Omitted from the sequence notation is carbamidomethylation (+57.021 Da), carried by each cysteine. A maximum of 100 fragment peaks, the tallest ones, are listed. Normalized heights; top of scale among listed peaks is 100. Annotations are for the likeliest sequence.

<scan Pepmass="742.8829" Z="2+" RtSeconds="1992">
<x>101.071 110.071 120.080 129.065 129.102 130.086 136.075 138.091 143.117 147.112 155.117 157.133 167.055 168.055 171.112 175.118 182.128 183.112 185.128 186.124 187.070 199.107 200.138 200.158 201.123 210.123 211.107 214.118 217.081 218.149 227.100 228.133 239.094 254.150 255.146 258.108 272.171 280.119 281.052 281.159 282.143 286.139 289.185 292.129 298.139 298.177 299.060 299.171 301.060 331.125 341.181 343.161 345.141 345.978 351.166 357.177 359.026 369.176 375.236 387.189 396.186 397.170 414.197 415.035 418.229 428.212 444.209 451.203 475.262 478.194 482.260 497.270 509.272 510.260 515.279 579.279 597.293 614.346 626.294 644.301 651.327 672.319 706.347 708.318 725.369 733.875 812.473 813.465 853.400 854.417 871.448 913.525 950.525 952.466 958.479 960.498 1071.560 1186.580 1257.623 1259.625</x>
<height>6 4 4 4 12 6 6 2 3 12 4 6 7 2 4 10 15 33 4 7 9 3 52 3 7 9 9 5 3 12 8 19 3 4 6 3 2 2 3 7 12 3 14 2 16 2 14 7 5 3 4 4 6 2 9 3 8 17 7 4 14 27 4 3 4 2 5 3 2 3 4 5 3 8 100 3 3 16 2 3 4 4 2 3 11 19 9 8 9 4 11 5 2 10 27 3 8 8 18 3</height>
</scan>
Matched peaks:
y5: 515.279
a2: 200.138
b4-NH3: 397.170
y9: 958.479
b2: 228.133
precursor-H2O^2: 733.875
y12: 1257.623
int. PEAA: 369.176
int. PEA: 298.139
y6: 614.346
y3: 289.185
b4-H2O: 396.186
y1-H2O: 129.102
y2: 218.149
y1: 147.112
b3-NH3: 282.143
y8: 871.448
b9-H2O: 952.466
b8-H2O: 853.400
int. AD: 187.070
b2-NH3: 211.107
b2-H2O: 210.123
int. PE: 227.100
y10: 1071.560
y11: 1186.580
b3: 299.171
b3-H2O: 281.159
y2-NH3: 201.123
int. SEQ: 345.141
a1: 101.071
y1-NH3: 130.086
y5-H2O: 497.270
int. SEQV: 444.209
b4: 414.197
y4: 418.229
int. VA: 171.112
y8-NH3: 854.417
int. EQV: 357.177
int. VA-CO: 143.117
b5-H2O: 509.272
int. SE: 217.081
int. PE-CO: 199.107
int. VAD: 286.139
int. EQ: 258.108
Candidate: QVADLSEQVPEAAK - 99%
Mods: none; Precursor mass error: -0.4 ppm; Share of listed intensity explained: 66%; Order taken from the database: Q1-V2, E7-Q8

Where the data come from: Digested with trypsin. These spectra were measured on Q Exactive HF-X.